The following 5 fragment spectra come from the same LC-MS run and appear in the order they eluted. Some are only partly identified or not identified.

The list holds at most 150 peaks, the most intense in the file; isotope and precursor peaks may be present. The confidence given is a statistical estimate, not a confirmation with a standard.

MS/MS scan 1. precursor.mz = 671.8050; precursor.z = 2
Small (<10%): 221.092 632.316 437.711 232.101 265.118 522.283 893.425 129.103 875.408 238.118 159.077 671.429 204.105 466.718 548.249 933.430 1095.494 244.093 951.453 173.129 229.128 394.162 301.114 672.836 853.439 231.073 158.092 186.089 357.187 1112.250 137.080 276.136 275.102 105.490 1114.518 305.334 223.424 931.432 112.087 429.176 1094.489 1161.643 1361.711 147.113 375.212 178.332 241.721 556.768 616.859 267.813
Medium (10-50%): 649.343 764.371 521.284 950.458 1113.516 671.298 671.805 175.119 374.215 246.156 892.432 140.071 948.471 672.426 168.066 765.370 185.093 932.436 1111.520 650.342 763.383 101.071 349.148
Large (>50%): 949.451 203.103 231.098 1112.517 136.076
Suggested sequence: TEYGQN[Deamidated]QFQAR - firm
Modified residues: deamidation on N6 | Calculated monoisotopic mass: 1341.5949 Da | Error: +0.4 ppm | Cleavages seen: 9 of 10
Peak identities: y8 (949.451), a2 (203.103), b2 (231.098), y9 (1112.517), immonium Y (136.076), y5 (649.343), y6 (764.371), y4 (521.284), y8 isotope (950.458), y9 isotope (1113.516), precursor 2+ (671.805), y1 (175.119), y3 (374.215), y2 (246.156), y7 (892.432), y6 isotope (765.370), y5 isotope (650.342), immonium Q (101.071), internal YGQ (349.148), internal YG (221.092), y5-NH3 (632.316), b2 isotope (232.101), y4 isotope (522.283), y7-NH3 (875.408), a2 isotope (204.105), y8-NH3 2+ (466.718), y9-NH3 2+ (548.249), y9-NH3 (1095.494), internal QN[Deamidated] (244.093), y2-NH3 (229.128), b3 (394.162), internal GQN[Deamidated] (301.114), y1-NH3 (158.092), internal GQ (186.089), y3-NH3 (357.187), immonium Y isotope (137.080), internal QF (276.136), y9 2nd isotope (1114.518), immonium R-NH3 (112.087), internal GQN[Deamidated]Q (429.176)

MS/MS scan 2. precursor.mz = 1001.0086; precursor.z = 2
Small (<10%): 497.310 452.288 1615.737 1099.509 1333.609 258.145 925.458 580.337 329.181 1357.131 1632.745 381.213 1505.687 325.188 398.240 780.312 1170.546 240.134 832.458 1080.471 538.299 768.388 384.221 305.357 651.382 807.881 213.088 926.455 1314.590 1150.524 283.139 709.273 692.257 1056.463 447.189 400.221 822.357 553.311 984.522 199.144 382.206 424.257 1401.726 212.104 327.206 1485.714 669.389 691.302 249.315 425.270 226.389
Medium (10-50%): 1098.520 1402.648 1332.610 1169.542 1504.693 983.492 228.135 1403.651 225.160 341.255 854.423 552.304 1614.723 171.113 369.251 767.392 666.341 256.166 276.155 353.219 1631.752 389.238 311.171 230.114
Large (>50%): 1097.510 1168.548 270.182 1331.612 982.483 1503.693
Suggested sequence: IGVVQTAYAN[Deamidated]GASTNYIEK at M+1 - good
Modified residues: deamidation on N10 | Calculated monoisotopic mass: 1998.9898 Da | Cleavages seen: 16 of 18
Peak identities: y10 (1097.510), y11 (1168.548), b3 (270.182), y12 (1331.612), y9 (982.483), y14 (1503.693), y10 isotope (1098.520), y13 (1402.648), y12 isotope (1332.610), y11 isotope (1169.542), y14 isotope (1504.693), y9 isotope (983.492), internal VQ (228.135), y13 isotope (1403.651), a4 (341.255), y7 (854.423), y4 (552.304), y15-NH3 (1614.723), b2 (171.113), b4 (369.251), y6 (767.392), y5 (666.341), internal GVV (256.166), y2 (276.155), y15 (1631.752), y3 (389.238), internal VQT-H2O (311.171), internal QT (230.114), b5 (497.310), y15-NH3 isotope (1615.737), y12 2nd isotope (1333.609), y2-H2O (258.145), y8 (925.458), b6-H2O (580.337), internal VQT (329.181), y15 isotope (1632.745), y14 2nd isotope (1505.687), y11 2nd isotope (1170.546), b8 (832.458), y6 isotope (768.388), internal GVVQ (384.221), b7-H2O (651.382), y8 isotope (926.455), y12-NH3 (1314.590), y11-H2O (1150.524), internal VQTA (400.221), y4 isotope (553.311), internal VV (199.144), internal QT-H2O (212.104), b7 (669.389)

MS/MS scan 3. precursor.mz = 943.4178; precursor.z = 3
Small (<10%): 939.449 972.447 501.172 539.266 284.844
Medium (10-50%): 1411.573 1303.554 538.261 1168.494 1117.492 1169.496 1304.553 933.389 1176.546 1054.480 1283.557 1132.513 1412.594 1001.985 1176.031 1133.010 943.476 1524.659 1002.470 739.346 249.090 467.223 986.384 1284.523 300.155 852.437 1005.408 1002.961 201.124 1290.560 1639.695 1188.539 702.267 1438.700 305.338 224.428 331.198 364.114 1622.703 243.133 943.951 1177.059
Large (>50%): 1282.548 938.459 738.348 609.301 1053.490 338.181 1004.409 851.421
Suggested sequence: SKDQTEDEALADLENDDSLEAAEYR at M+1 - firm
Modified residues: none | Calculated monoisotopic mass: 2826.2315 Da | Cleavages seen: 16 of 24 | Source protein: 1,3-beta-glucan synthase (BJF96_g9038, A0A2J8BSD3) | Position in protein: 318-342
Peak identities: y11 (1282.548), y8 (938.459), y6 (738.348), y5 (609.301), y9 (1053.490), y2 (338.181), b9 (1004.409), y7 (851.421), y12 (1411.573), b12 (1303.554), y4 (538.261), y10 (1168.494), b10 (1117.492), y10 isotope (1169.496), b12 isotope (1304.553), b8 (933.389), y11 isotope (1283.557), y21-H2O 2+ (1176.031), y13 (1524.659), y6 isotope (739.346), y3 (467.223), b9-H2O (986.384), internal LAD (300.155), b9 isotope (1005.408), internal SL (201.124), y14 (1639.695), b11 (1188.539), y14-NH3 (1622.703), internal LE (243.133), y4 isotope (539.266)

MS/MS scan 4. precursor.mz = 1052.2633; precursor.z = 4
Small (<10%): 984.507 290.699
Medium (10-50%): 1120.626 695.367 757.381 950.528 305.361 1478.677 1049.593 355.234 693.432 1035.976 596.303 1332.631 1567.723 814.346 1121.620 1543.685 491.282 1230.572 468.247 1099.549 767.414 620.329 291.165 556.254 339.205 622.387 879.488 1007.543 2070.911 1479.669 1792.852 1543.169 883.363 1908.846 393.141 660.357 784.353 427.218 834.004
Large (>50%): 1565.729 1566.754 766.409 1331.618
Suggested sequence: IQIPGIAEQVAPVTEEEESLYDNISFTMDNIHESLGSK at M+2 - good
Modified residues: none | Calculated monoisotopic mass: 4203.0206 Da | Cleavages seen: 18 of 37 | Source protein: Peptidase M20 dimerisation domain-containing protein (BJF96_g7025, A0A2J8DQE1) | Position in protein: 257-294
Peak identities: y14 (1565.729), y12 (1331.618), b11 (1120.626), y7 (757.381), b9 (950.528), y13 (1478.677), b10 (1049.593), b3 (355.234), b7 (693.432), y18 2+ (1035.976), internal PGIAEQ (596.303), y12 isotope (1332.631), b11 isotope (1121.620), y5 (491.282), y11 (1230.572), internal PGIAE (468.247), y10 (1099.549), y6 (620.329), y3 (291.165), b6 (622.387), y18 (2070.911), y13 isotope (1479.669), y16 (1792.852), internal YDN (393.141), y8-NH3 2+ (427.218), y9 (984.507)

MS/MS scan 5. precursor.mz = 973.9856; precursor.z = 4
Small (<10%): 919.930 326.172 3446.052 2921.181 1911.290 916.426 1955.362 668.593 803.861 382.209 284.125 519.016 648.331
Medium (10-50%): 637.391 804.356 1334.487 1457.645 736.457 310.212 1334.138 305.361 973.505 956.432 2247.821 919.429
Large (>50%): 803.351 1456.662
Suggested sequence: IDVPVIVPDEAFPLDAYLSPGVQPGEEQLPEDAESR at M+1 - tentative
Peak identities: y7 (803.351), y13 (1456.662), b6 (637.391), y7 isotope (804.356), b7 (736.457), internal PVI (310.212), y17 2+ (919.429), y17 2+ isotope (919.930), internal PLD (326.172), y8 (916.426), internal PGVQ (382.209), internal PGE (284.125)

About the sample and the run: The sample under study is from Verticillium dahliae JR2. Experimental condition: strain: JR2; material: vegetative mycelium; medium: potato dextrose medium; time: 72 h growth; extract: GFP-Trap affinity pull-down eluate. The peptides come from proteins digested with trypsin. The fragmentation method was HCD, and the measurements were made on Q Exactive HF.